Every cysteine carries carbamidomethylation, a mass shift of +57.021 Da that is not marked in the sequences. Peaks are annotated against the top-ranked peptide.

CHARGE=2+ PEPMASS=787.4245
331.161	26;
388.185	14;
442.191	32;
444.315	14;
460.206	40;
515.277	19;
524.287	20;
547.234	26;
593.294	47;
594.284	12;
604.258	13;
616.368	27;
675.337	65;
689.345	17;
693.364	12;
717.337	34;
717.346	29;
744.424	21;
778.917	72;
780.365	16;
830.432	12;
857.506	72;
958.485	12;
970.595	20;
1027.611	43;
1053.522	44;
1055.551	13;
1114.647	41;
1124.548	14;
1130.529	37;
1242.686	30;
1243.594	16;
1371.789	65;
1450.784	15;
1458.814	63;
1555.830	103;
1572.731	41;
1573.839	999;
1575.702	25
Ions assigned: b3 at 331.161 | b4-H2O at 442.191 | y4 at 444.315 | b4 at 460.206 | b5 at 547.234 | b6 at 604.258 | y6 at 616.368 | a7 at 689.345 | b7 at 717.346 | y7 at 744.424 | prec-NH3(2+) at 778.917 | b8 at 830.432 | y8 at 857.506 | b9 at 958.485 | y9 at 970.595 | y10 at 1027.611 | y11 at 1114.647 | b11 at 1130.529 | b12 at 1243.594 | y13 at 1371.789 | y14 at 1458.814 | prec at 1573.839
Interpretation: DSKESGIIQGDLIAK
Confidence: 0.99
Close rivals: -
Modifications: none | Chemical formula: C67H116N18O25 | Calculated mass: 1572.8359 Da | Precursor mass error: -0.9 ppm | Matched intensity: 76% | Cleavages seen: 11 of 14 | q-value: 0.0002 | Source protein: D-galactose/methyl-galactoside binding periplasmic protein MglB (mglB, P0AEE5) | Location: 134-148 | Taxon: Escherichia coli | Specificity: one end was not made by the enzyme

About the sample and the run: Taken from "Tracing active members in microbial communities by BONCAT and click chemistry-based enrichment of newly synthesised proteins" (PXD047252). Species in the dataset: Saccharomyces cerevisiae and Escherichia coli str. K-12 substr. W3110. Proteins were digested with trypsin. Instrument of acquisition: Bruker Daltonics timsTOF series.